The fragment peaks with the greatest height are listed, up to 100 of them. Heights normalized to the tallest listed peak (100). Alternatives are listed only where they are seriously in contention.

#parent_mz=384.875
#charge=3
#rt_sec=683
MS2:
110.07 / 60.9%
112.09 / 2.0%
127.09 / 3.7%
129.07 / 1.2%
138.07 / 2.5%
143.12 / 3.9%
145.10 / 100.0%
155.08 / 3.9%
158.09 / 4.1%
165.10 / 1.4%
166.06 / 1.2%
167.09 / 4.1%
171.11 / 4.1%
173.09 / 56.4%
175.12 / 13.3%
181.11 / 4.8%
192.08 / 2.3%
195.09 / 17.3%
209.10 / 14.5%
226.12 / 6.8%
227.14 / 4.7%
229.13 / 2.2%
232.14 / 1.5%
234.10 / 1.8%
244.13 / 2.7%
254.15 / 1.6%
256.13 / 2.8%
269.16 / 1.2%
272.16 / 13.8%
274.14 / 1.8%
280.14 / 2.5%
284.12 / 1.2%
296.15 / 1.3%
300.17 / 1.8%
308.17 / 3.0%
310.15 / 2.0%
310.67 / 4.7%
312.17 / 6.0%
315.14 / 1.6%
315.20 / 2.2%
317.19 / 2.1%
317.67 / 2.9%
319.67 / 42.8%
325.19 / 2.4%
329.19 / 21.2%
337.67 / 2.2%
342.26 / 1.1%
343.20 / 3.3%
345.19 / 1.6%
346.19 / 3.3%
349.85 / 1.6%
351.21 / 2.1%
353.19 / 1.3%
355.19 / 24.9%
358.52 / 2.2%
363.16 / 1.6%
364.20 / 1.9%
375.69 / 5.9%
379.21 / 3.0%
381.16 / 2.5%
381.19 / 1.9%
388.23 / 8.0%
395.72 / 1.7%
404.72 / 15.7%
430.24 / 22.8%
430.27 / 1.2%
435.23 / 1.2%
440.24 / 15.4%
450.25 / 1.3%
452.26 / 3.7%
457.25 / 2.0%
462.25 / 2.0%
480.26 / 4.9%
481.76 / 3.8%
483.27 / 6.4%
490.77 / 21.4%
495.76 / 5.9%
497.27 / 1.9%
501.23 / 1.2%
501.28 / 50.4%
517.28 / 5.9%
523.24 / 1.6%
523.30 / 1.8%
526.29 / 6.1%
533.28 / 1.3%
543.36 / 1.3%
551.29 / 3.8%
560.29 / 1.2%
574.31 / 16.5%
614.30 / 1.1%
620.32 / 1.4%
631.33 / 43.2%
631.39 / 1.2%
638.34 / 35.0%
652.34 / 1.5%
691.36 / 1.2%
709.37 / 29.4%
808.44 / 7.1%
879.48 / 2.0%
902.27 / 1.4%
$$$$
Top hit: TATAVAHATPGR
Chance of being right: 99%
Close rivals: nothing close
Calculated monoisotopic mass: 1151.6047 Da | Matched intensity: 78% | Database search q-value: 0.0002 | Protein match: 40s ribosomal protein s16 (A0A0F7SWQ1) | Neutral mass: 1151.603 Da
Ion assignments: 145.10 [a2], 110.07 [immonium H], 173.09 [b2], 501.28 [y5], 319.67 [y6++], 638.34 [y6], 709.37 [y7], 355.19 [y7++], 430.24 [y4], 490.77 [y10++], 329.19 [y3], 404.72 [y8++], 440.24 [y9++], 209.10 [int(AH)], 272.16 [int(TAV)], 175.12 [y1], 808.44 [y8], 226.12 [int(ATA-H2O)], 483.27 [y5-H2O], 526.29 [y11++], 312.17 [y3-NH3], 517.28 [y11-H2O++], 181.11 [int(AH-CO)], 310.67 [y6-H2O++], 171.11 [int(AV)], 158.09 [y1-NH3], 155.08 [b2-H2O], 143.12 [int(AV-CO)], 481.76 [y10-H2O++], 346.19 [y7-H2O++], 343.20 [int(ATAV)], 308.17 [int(VAH)], 379.21 [int(AVAH)], 317.67 [b7-H2O++], 256.13 [b3-H2O], 244.13 [int(ATA)], 280.14 [int(AHA)], 879.48 [y9], 112.09 [immonium R-NH3], 310.15 [int(HAT)], 381.19 [int(AHAT)], 497.27 [b6-H2O], 274.14 [b3], 395.72 [y8-H2O++], 254.15 [int(TAV-H2O)], 652.34 [b7], 232.14 [y2], 620.32 [y6-H2O], 165.10 [y3++], 353.19 [b8-H2O++], 691.36 [y7-H2O]

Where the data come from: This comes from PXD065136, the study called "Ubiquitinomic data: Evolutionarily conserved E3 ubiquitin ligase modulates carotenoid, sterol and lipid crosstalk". This sample is of Phaffia rhodozyma origin. Sample conditions: strain: CBS 6938; material: cells; time: 12 h culture; extract: K-ε-GG ubiquitin remnant peptide enrichment. The protein sample was treated with trypsin for digestion. Tandem mass spectra were obtained on Q Exactive HF-X by means of HCD fragmentation.